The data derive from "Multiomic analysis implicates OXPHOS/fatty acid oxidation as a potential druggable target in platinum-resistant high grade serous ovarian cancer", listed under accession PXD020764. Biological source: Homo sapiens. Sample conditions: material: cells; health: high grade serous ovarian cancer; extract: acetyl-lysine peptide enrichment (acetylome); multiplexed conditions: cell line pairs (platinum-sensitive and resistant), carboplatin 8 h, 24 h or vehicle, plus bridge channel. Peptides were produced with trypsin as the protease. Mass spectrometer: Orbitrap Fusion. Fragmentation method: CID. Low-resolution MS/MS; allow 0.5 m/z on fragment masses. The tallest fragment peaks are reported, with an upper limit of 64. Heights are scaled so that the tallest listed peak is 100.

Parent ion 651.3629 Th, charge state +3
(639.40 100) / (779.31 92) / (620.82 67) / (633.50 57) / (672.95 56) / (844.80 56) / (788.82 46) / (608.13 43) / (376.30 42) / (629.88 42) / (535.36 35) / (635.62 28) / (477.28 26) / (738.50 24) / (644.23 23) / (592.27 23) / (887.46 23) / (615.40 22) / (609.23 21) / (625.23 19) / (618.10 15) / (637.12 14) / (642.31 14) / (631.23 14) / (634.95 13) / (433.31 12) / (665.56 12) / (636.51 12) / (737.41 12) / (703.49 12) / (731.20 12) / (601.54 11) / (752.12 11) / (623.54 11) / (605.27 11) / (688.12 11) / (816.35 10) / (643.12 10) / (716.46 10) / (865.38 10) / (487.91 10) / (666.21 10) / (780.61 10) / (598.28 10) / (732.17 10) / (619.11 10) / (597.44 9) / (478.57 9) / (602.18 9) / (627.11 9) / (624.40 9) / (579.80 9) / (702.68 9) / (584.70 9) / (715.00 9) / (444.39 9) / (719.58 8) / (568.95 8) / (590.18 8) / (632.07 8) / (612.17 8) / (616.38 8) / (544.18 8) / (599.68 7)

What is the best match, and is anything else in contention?
[TMT6plex]-SEK[Acetyl]SIASLQEMTK[TMT6plex]
Certainty: 99%

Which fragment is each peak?
b10++ 672.95, b12++ 788.82, y3 or b9++ 608.13, y1 376.30, b8-H2O++ 535.36, y2 477.28, b11++ 738.50, b6 887.46, y9++ 625.23, y4 737.41, b4 703.49, b5 816.35, y5 865.38, b7++ 487.91, b3-H2O 598.28, b6++ 444.39, y8++ 568.95, b8++ 544.18

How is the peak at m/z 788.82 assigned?
The peak at m/z 788.82 is assigned to b12++, which represents the first 12 residues (SEKSIASLQEMT), charge 2+.